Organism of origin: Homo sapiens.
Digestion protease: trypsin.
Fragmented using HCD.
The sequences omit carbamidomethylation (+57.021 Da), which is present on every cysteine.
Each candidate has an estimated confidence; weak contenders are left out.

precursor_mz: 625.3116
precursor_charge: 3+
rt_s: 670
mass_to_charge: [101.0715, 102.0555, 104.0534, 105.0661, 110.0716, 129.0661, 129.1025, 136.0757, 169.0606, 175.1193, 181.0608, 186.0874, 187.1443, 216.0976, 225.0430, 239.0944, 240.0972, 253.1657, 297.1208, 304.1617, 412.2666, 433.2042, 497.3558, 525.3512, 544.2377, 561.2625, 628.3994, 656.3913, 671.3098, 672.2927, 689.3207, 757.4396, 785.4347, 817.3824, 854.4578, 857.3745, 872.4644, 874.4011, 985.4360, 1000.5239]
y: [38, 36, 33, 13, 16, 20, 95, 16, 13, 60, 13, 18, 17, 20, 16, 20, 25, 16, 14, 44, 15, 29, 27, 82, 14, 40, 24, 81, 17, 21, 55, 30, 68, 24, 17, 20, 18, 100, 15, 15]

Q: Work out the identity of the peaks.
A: 874.40 y7; 525.35 b5; 656.39 b6; 785.43 b7; 175.12 y1; 689.32 y5; 304.16 y2; 561.26 y4; 101.07 Imm-Q; 102.06 Imm-E; 104.05 Imm-M; 757.44 a7; 433.20 y3; 497.36 a5; 817.38 y6; 628.40 a6; 672.29 y5-NH3; 857.37 y7-NH3; 216.10 internal SQ; 872.46 b8; 186.09 internal QG; 671.31 y5-H2O; 854.46 b8-H2O; 253.17 b2-NH3; 985.44 y8-NH3; 1000.52 b9; 412.27 b4; 544.24 y4-NH3

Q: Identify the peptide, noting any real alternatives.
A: LRAALMESQGQQQEER
Match probability: 99%